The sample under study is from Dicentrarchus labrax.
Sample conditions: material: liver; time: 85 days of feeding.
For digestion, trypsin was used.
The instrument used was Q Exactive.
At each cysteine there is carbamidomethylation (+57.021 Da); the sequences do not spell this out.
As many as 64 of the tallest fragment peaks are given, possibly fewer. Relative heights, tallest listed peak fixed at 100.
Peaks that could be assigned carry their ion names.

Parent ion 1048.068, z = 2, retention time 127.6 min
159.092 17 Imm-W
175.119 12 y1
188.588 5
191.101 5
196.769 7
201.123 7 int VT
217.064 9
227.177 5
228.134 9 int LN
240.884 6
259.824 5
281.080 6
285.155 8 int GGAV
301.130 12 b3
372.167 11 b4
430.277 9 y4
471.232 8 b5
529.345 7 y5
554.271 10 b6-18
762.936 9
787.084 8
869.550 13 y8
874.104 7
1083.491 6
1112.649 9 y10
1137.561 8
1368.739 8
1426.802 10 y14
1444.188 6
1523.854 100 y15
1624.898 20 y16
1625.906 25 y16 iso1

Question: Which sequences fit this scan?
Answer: {"WGGAVTPGGSLNEQIVVALAR": 0.99}